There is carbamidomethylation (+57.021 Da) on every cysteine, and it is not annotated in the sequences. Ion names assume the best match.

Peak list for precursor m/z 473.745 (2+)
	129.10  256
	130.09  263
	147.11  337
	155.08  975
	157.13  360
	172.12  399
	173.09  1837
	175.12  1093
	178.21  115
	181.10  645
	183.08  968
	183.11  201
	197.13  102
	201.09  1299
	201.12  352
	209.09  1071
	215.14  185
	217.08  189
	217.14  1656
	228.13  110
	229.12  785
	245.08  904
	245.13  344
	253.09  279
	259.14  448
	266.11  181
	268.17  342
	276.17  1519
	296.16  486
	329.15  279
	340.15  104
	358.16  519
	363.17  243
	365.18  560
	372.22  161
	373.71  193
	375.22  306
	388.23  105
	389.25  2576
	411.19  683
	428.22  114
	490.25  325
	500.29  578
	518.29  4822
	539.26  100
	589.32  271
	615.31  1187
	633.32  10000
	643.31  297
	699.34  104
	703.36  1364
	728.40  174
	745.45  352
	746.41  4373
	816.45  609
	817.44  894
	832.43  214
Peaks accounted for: 173.09 (a2), 175.12 (y1), 183.08 (b2-H2O), 197.13 (int(LT-H2O)), 201.09 (b2), 201.12 (int(LD-CO)), 215.14 (int(LT)), 217.08 (int(DE-CO)), 229.12 (int(LD)), 245.08 (int(DE)), 259.14 (y2-NH3), 276.17 (y2), 296.16 (b3-H2O), 340.15 (int(LDE-H2O)), 358.16 (int(LDE)), 372.22 (y3-NH3), 373.71 (y6(2+)), 389.25 (y3), 411.19 (b4-H2O), 500.29 (y4-H2O), 518.29 (y4), 615.31 (y5-H2O), 633.32 (y5), 728.40 (y6-H2O), 746.41 (y6), 817.44 (y7)
Best candidate: EALDELTR 99%
Elemental formula: C39H67N11O16
Calculated mass: 945.4767 Da
Matched intensity: 74%
Backbone bonds with an ion: 7 of 7
Taxon: Trichoplusia ni
Precursor neutral mass: 945.475 Da

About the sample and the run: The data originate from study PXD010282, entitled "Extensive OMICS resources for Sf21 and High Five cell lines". Species listed for the study: Spodoptera frugiperda and Trichoplusia ni. Recorded for this sample: strain: High Five; material: cells; extract: tryptic peptides, high pH reversed-phase prefractionated; method: MaxQuant Andromeda peak list, HCD FTMS. Digested with trypsin. Fragment peaks have been charge-reduced to 1+ wherever their charge could be determined.